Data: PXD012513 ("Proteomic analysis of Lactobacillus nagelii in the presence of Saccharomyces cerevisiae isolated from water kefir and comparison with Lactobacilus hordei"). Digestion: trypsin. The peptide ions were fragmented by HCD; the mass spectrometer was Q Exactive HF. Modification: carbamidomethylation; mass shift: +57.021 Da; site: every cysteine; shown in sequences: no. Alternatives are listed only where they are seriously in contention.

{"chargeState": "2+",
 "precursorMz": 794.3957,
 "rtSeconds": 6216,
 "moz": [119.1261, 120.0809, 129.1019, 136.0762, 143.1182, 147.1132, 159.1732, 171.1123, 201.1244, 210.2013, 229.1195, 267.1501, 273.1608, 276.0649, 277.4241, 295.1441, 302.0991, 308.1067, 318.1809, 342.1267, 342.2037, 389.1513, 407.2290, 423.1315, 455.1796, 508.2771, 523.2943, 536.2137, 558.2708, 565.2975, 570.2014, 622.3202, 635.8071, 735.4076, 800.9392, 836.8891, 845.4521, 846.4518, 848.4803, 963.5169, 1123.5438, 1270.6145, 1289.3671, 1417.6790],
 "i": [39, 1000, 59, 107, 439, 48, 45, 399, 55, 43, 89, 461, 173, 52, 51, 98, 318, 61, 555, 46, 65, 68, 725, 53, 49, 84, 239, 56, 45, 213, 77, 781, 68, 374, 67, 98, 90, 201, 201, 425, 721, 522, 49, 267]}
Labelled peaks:
ion	m/z
y1+	147.1132
y3+	407.2290
y4+	508.2771
y5+	565.2975
y6+	622.3202
y7+	735.4076
y8+	848.4803
y9+	963.5169
y10+	1123.5438
y11+	1270.6145
y11++	635.8071
y12+	1417.6790
b2+	171.1123
b3+	318.1809
y1-H2O+	129.1019
a2+	143.1182
DL-CO internal	201.1244
DL internal	229.1195
FF-CO internal	267.1501
CD internal	276.0649
FF internal	295.1441
FC internal	308.1067
DLI internal	342.2037
CDL internal	389.1513
FCD internal	423.1315
FCDL internal	536.2137
FFCD internal	570.2014
imm F	120.0809
imm Y	136.0762
Top candidate: AVFFCDLIGGTPYK (near certain)
Elemental formula: C75H110N16O20S
Bond coverage: 11 of 13
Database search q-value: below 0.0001
Measured neutral mass: 1586.777 Da